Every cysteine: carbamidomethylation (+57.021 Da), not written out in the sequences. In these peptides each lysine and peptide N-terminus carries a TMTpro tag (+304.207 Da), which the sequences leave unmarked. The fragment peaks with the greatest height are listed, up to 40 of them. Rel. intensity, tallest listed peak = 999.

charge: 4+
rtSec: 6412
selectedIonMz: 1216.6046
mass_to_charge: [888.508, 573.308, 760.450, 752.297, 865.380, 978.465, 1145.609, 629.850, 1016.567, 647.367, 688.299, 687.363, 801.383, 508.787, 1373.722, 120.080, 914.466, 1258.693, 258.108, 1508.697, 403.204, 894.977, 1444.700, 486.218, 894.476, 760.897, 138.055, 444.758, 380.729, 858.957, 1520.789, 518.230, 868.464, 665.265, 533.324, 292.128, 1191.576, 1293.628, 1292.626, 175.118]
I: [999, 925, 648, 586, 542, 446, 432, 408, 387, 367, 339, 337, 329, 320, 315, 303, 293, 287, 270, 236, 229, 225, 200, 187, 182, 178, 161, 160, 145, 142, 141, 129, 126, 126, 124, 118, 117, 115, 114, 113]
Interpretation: LDNLQQEIDFLTALYQAELSQM(ox)QTQISETNVILSM(ox)DNNR 99%
Mass error: -0.5 ppm | Intensity explained: 72% | Bond coverage: 19 of 38 | Protein: Keratin, type II cytoskeletal 1 (KRT1, P04264) | Residues: 305-343 | Species: Homo sapiens | Neutral mass: 4862.389 Da | Order not fixed by the main ion series: L1-D2, L11-I26, S27-E28, N30-V31
Fragment ions:
- y1, 175.118
- y3, 403.204
- y4, 518.230
- y5, 665.265
- y6, 752.297
- y7, 865.380
- y8, 978.465
- y10, 1191.576
- y11, 1292.626
- y13, 1508.697
- b2, 533.324
- b3, 647.367
- b4, 760.450
- b5, 888.508
- b6, 1016.567
- b7, 1145.609
- b8, 1258.693
- b9, 1373.722
- b10, 1520.789
- y6-CH4SO, 688.299
- y7-CH4SO, 801.383
- y8-CH4SO, 914.466
- y13-CH4SO, 1444.700
- int(QE), 258.108
- int(YQ), 292.128
- int(QEID), 486.218
- imm F, 120.080
- y11 13C, 1293.628

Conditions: The biological source of the sample is Homo sapiens. Protease for the digest: trypsin. Fragmentation by HCD; spectra measured on Orbitrap Exploris 480.